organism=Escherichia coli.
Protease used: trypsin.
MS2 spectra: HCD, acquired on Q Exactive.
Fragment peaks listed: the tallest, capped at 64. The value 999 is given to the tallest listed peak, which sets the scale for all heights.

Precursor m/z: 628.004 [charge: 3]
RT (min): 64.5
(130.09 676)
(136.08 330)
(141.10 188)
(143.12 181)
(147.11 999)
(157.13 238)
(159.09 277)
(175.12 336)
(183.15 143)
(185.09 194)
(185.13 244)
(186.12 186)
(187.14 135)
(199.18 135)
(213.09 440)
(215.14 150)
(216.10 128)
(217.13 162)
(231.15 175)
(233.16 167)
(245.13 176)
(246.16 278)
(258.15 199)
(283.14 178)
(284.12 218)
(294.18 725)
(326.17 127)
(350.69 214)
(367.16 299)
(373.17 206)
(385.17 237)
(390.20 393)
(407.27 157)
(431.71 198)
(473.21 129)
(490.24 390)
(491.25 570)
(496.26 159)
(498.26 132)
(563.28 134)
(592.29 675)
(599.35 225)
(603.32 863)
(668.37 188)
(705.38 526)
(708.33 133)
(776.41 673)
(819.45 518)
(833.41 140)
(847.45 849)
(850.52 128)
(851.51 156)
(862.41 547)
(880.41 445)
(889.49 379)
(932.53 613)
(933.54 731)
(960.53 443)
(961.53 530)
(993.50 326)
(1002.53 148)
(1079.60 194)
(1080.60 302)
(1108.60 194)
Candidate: [Carbamidomethyl]-KYFPDATILALTTNEK [more likely than not]; or K[Carbamidomethyl]YFPDATILALTTNEK [less likely]
Source protein: Pyruvate kinase I (pykF, P0AD62); Position in protein: 389-404
Peak identities, assuming the first: 130.09 y(1)-NH3; 136.08 Imm-Y; 147.11 y(1); 186.12 b(1); 258.15 y(2)-H2O; 284.12 int PDA; 373.17 y(3)-NH3; 385.17 int PDAT; 390.20 y(3); 431.71 b(7)-H2O^2; 491.25 y(4); 496.26 b(3); 498.26 int PDATI; 592.29 y(5); 705.38 y(6); 708.33 b(5); 776.41 y(7); 862.41 b(7)-H2O; 880.41 b(7); 889.49 y(8); 993.50 b(8)